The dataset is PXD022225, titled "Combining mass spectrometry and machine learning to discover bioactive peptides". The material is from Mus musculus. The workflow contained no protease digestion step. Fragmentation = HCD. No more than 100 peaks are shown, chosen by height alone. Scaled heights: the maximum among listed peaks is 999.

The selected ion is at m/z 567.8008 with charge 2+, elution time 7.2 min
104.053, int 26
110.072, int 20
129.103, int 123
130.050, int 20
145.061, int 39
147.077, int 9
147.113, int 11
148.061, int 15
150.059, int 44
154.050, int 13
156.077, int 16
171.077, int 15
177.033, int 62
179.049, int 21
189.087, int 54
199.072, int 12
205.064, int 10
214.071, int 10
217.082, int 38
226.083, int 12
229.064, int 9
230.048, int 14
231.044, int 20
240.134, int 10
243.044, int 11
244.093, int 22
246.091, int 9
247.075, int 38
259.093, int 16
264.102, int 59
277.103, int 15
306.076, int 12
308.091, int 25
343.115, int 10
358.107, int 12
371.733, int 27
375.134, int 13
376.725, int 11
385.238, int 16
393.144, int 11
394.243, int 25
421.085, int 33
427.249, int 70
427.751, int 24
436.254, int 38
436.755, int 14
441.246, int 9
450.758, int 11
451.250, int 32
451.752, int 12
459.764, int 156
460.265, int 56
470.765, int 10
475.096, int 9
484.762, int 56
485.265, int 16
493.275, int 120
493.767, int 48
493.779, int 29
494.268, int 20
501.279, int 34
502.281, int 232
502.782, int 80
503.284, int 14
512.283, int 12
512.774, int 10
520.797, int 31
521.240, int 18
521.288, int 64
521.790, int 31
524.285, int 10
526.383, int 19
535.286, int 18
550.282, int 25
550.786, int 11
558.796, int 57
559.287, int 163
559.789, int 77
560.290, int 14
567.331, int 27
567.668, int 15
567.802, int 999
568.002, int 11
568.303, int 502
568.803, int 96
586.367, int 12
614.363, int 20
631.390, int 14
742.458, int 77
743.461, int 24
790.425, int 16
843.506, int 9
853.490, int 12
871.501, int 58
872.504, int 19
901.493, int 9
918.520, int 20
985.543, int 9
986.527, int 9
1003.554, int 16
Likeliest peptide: SEKRIKENM [almost certain]
Modifications: none | Calculated monoisotopic mass: 1133.5863 Da | Precursor mass error: +0.7 ppm | Cleavages seen: 8 of 8 | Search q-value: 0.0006 | Protein match: Estradiol 17 beta-dehydrogenase 5 (Akr1c6, P70694) | Residues: 273-281
Peak labels:
- 104.053: imm. M
- 150.059: y1
- 189.087: a2
- 199.072: b2-H2O
- 217.082: b2
- 226.083: int(EN-H2O)
- 244.093: int(EN)
- 246.091: y2-H2O
- 247.075: y2-NH3
- 264.102: y2
- 371.733: b6²⁺
- 375.134: y3-H2O
- 393.144: y3
- 427.249: b7-H2O²⁺
- 427.751: b7-H2O²⁺ M+1
- 436.254: b7²⁺
- 436.755: b7²⁺ M+1
- 450.758: y7-H2O²⁺
- 451.250: y7-NH3²⁺
- 451.752: y7-NH3²⁺ M+1
- 459.764: y7²⁺
- 460.265: y7²⁺ M+1
- 484.762: b8-NH3²⁺
- 485.265: b8-NH3²⁺ M+1
- 493.275: b8²⁺
- 493.779: b8²⁺ M+1
- 501.279: b4
- 521.240: y4
- 524.285: y8²⁺
- 526.383: int(KRIK)
- 558.796: p-H2O²⁺
- 559.287: p-NH3²⁺
- 559.789: p-NH3²⁺ M+1
- 560.290: p-NH3²⁺ M+2
- 567.802: p²⁺
- 568.303: p²⁺ M+1
- 568.803: p²⁺ M+2
- 586.367: a5
- 614.363: b5
- 742.458: b6
- 743.461: b6 M+1
- 790.425: y6
- 843.506: a7
- 853.490: b7-H2O
- 871.501: b7
- 872.504: b7 M+1
- 901.493: y7-NH3
- 918.520: y7
- 985.543: b8